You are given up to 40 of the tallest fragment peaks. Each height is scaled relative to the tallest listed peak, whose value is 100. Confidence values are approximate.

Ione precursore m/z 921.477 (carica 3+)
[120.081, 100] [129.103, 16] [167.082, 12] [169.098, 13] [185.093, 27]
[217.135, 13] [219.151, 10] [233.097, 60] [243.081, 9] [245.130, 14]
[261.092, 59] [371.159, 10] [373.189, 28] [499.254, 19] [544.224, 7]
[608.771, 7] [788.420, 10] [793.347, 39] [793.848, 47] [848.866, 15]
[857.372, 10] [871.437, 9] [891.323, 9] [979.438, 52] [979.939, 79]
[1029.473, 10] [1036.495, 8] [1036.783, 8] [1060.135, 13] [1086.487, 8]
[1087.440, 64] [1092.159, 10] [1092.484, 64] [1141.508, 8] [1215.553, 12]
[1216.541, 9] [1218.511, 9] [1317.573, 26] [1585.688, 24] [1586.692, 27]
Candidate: VFSGPLSTNLYNGKYYGLPLDTNTK 0.60
Assigned peaks: [(788.420, "y(7)"), (129.103, "y(1)-18"), (373.189, "b(4)-18"), (219.151, "a(2)"), (120.081, "immonium F")]

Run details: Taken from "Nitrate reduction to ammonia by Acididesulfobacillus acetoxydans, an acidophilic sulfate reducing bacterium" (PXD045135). In terms of species, the sample is from Acididesulfobacillus acetoxydans. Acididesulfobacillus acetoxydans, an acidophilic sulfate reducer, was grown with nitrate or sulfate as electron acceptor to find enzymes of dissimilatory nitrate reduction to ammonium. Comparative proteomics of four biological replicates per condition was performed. Recorded for this sample: strain: DSM 29876; material: cells; medium: anoxic basal medium with glycerol and yeast extract; time: mid-exponential phase; treatment: nitrate as electron acceptor (20 mM nitrate). Proteins were subjected to digestion with trypsin. MS instrument: Orbitrap Exploris 480 | fragmentation: HCD.